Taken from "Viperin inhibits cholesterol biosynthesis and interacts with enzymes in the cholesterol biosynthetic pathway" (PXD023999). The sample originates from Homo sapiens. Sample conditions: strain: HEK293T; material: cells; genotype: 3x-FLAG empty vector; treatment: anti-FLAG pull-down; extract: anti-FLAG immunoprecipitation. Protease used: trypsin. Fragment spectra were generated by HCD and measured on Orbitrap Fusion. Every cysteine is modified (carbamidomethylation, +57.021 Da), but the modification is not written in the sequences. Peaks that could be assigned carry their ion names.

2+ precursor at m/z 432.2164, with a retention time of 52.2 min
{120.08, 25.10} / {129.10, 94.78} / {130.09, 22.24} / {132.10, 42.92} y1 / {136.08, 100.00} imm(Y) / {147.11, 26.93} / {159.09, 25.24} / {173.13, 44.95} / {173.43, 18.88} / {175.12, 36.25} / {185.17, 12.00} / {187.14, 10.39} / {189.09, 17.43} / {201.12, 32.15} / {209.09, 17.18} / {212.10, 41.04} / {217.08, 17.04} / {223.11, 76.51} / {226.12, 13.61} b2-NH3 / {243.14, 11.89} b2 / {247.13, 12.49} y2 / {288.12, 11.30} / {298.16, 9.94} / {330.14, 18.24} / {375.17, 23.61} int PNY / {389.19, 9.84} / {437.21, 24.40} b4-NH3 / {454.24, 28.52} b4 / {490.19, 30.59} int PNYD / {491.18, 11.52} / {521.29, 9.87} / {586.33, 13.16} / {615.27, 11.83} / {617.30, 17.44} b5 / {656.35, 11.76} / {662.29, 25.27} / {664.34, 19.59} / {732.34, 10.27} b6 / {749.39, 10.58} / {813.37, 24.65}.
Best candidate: KNPNYDL
Match probability: 98%
Modifications: none
Formula: C38H58N10O13
Error: -0.3 ppm
Matched intensity: 31%
Bond coverage: 4 of 6
Protein: 26S proteasome non-ATPase regulatory subunit 2 (PSMD2, Q13200)
Residues: 902-908
Order not shown by the fragments: K1-N2, P3-N4